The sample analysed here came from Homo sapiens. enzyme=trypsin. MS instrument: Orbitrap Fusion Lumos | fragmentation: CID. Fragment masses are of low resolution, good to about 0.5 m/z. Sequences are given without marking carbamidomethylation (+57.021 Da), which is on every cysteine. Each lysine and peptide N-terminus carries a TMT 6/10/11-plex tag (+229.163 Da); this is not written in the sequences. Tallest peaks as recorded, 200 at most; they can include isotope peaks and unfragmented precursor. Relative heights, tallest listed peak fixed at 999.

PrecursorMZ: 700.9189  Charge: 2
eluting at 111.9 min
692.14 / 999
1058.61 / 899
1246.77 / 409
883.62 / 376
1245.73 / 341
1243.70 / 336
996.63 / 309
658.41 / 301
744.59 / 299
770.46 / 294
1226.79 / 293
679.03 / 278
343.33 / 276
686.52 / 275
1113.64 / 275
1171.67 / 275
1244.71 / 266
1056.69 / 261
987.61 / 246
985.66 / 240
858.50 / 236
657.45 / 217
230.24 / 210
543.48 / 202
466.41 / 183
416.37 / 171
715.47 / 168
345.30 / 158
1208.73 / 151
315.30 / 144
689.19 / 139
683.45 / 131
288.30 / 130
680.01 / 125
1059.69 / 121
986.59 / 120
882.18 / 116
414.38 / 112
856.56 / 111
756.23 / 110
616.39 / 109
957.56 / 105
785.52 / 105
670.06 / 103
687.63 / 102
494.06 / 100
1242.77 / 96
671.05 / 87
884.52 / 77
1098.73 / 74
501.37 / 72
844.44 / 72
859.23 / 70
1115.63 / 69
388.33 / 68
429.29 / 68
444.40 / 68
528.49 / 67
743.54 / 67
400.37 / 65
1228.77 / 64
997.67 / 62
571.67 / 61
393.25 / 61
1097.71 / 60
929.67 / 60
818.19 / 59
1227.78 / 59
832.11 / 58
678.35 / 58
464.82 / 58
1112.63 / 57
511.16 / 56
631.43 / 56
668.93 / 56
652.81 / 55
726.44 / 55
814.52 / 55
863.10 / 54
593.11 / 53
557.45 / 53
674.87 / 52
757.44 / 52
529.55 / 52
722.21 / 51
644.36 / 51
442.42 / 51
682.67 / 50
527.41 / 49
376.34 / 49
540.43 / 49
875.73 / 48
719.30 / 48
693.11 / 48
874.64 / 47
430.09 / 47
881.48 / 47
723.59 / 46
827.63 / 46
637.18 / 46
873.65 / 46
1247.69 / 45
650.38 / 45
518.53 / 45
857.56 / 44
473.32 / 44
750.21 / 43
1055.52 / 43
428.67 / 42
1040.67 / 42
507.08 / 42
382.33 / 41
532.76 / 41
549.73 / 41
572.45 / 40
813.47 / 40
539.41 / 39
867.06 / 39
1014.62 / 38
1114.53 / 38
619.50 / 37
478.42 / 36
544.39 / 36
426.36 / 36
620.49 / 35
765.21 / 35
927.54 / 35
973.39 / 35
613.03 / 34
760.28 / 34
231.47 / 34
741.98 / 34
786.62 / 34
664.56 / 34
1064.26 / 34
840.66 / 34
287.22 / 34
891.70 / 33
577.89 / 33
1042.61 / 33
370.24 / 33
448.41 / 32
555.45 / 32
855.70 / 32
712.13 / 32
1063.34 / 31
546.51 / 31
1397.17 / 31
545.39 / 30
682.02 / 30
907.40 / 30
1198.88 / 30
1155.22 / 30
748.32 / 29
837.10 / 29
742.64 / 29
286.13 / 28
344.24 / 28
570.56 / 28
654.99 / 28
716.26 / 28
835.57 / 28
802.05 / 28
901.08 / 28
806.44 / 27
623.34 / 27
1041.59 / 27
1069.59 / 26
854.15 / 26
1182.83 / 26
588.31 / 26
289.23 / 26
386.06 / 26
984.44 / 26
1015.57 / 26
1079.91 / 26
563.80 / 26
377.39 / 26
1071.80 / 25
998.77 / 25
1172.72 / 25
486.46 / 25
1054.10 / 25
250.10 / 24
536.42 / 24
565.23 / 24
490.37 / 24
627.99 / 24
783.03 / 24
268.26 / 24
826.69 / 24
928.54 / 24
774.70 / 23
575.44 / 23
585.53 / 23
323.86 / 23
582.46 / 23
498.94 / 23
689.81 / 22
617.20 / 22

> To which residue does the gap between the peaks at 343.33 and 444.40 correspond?
Peak-to-peak difference 101.07; matches threonine (T), residue mass 101.05.

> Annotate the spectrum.
692.14 precursor-H2O(2+), 1058.61 y9, 658.41 a4, 1226.79 b9, 343.33 b1, 686.52 b4, 985.66 b7, 416.37 y3 or a2, 715.47 y6, 1208.73 b9-H2O, 315.30 a1, 1059.69 y9 M+1, 986.59 b7 M+1, 856.56 b6, 616.39 y5, 957.56 y8, 785.52 b5, 687.63 b4 M+1, 1098.73 b8, 444.40 b2, 1227.78 b9 M+1, 557.45 b3, 857.56 b6 M+1, 1040.67 y9-H2O, 539.41 b3-H2O, 426.36 b2-H2O, 786.62 b5 M+1, 545.39 y4, 617.20 y5 M+1

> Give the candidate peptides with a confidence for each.
1. LTIEVAELQR (high)

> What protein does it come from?
Cingulin-like protein 1 (CGNL1, Q0VF96), residues 619 to 628.

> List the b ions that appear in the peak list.
b1, b2, b3, b4, b5, b6, b7, b8 and b9.